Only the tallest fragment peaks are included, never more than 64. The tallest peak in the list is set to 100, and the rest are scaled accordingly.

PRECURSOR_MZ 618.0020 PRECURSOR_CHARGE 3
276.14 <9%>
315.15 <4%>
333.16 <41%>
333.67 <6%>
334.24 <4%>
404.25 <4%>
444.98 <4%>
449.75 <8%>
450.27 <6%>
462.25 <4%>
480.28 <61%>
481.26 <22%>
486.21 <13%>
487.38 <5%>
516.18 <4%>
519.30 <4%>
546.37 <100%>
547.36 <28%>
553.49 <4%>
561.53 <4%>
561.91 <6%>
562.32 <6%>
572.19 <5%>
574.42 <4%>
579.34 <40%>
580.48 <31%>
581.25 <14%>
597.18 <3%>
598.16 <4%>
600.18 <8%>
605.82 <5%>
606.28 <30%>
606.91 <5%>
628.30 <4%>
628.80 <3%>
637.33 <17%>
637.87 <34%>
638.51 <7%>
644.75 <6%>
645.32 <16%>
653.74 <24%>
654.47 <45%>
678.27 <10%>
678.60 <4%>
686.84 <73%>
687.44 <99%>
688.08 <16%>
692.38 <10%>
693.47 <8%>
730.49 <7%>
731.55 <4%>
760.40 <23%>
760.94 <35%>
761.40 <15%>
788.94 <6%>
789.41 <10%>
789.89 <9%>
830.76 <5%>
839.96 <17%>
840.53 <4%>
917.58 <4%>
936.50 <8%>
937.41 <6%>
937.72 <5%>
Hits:
#1 (+304.21)-AAVPSWDEIVFGTR: 0.99
Calculated mass: 1850.9851 Da | Precursor mass error: -0.5 ppm | Share of listed intensity explained: 50% | Bonds covered: 8 of 13 | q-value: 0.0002
Assigned peaks: y2 at 276.14; y3-H2O at 315.15; y3 at 333.16; y4-H2O at 462.25; y4 at 480.28; y4 M+1 at 481.26; b3 at 546.37; b3 M+1 at 547.36; y9(2+) at 561.91; y5 at 579.34; b9(2+) at 637.33; y11-NH3(2+) or y11-H2O(2+) at 645.32; y11(2+) at 653.74; b10(2+) at 686.84; y6 at 692.38; b5 at 730.49; b5 M+1 at 731.55; b11(2+) at 760.40; b12(2+) at 789.41; y8 at 936.50; y8 M+1 at 937.41

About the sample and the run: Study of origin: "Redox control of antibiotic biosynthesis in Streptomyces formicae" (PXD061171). The sample was sourced from Streptomyces formicae. Recorded for this sample: material: whole-cell biomass; medium: SFM agar; time: 5 days growth. Proteolytic enzyme: trypsin. Instrument: Orbitrap Eclipse, CID. Low-resolution MS/MS; allow 0.5 m/z on fragment masses.